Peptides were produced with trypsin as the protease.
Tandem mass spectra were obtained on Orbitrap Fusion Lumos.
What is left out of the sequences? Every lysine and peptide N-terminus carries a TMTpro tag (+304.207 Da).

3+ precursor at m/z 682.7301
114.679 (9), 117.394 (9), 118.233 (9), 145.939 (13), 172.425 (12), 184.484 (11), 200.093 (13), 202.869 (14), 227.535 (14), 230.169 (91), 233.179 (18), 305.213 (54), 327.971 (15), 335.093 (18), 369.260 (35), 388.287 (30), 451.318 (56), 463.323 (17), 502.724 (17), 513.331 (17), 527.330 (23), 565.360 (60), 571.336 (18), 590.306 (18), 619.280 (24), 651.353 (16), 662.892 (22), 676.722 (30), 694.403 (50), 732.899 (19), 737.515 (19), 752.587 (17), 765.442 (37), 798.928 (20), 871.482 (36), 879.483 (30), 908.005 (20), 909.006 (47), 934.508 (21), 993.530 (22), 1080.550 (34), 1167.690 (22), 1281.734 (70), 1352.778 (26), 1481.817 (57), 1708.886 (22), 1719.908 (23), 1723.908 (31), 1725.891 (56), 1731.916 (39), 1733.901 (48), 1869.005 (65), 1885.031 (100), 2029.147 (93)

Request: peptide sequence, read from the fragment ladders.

Charge 3+ and m/z 682.7301 put the neutral mass of the precursor at 2045.168 Da.

y ladder from the C-terminus, baseline water + proton = 19.018:
y1 451.318: +432.300 = K(+304.21)
y2 565.360: +114.042 = N
y3 694.403: +129.043 = E
y4 765.442: +71.039 = A
y5 879.483: +114.041 = N
y6 993.530: +114.047 = N
y7 1080.550: +87.020 = S
Last y -> MH+ (whole peptide): 965.63 = residues left unassigned

The b-ion series, read from the N-terminus, with a start of 1.007 (one proton):
b1 737.515: +736.508 = K(+304.21) with the terminal +304.21
b? 1167.690: +430.175 = residues left unassigned
b? 1281.734: +114.044 = N
b? 1352.778: +71.044 = A
b? 1481.817: +129.039 = E
From the last b ion up to MH+ less water: 546.35 = tentatively K(+304.21) + N, order unknown

Given the precursor mass, the b ion at 737.515 and the y ion at 1080.550 break bonds that are 229.12 apart: tentatively Q + T, order unknown

Sequence with mass gaps: K(229.12 Da)SNNAENK.

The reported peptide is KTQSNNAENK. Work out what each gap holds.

- TQ: calculated 229.106, observed 229.12
Its calculated mass is 2045.169 Da, and the precursor gives 2045.168.

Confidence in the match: confident
Peak assignments: cleaved tag 305.213; b1++ 369.260; y1+ 451.318; b4++ 527.330; y2+ 565.360; prec-H2O+++ 676.722; y3+ 694.403; b8-NH3++ 732.899; b1+ 737.515; y4+ 765.442; y5+ 879.483; y6+ 993.530; y7+ 1080.550; b5+ 1167.690; b6+ 1281.734; b7+ 1352.778; b8+ 1481.817